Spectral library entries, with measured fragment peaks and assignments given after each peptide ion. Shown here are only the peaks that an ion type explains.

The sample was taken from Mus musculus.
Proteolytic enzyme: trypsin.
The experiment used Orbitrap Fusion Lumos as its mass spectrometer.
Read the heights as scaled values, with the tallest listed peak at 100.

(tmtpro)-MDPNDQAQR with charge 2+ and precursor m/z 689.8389
158.0921 4 y1-NH3
175.1187 17 y1
200.1027 2 QA internal
212.1026 3 PN internal
244.0922 1 DQ internal
286.1505 5 y2-NH3
303.1770 3 y2
305.2140 4 intact tag
327.1294 8 DPN internal
357.1874 1 y3-NH3
374.2141 4 y3
408.2594 3 a1
436.2542 6 b1
442.1555 2 DPND internal
455.1875 5 PNDQ internal
484.2613 4 y4-H2O
485.2458 3 y4-NH3
502.2723 35 y4
526.2248 4 PNDQA internal
551.2806 24 b2
600.2729 2 y5-NH3
617.2986 3 y5
654.2829 2 PNDQAQ internal
714.3148 2 y6-NH3
762.3751 2 b4
810.3847 2 y7-H2O
811.3669 10 y7-NH3
828.3935 100 y7
877.4011 5 b5
943.4175 2 y8
1005.4585 2 b6
Estimated confidence: very strong

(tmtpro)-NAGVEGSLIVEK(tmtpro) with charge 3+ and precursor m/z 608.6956
201.1230 6 SL internal
229.1178 6 VE internal
305.2141 21 intact tag
419.2569 15 b1
451.3194 100 y1
490.2938 10 b2
547.3154 66 b3
562.3514 17 y2-H2O
580.3616 82 y2
618.3889 10 a4
646.3834 81 b4
679.4299 58 y3
775.4258 38 b5
792.5137 19 y4
832.4468 27 b6
891.4828 9 a7
901.4680 77 b7-H2O
919.4788 50 b7
1004.5667 5 a8
1014.5509 11 b8-H2O
1032.5621 24 b8
Estimated confidence: very strong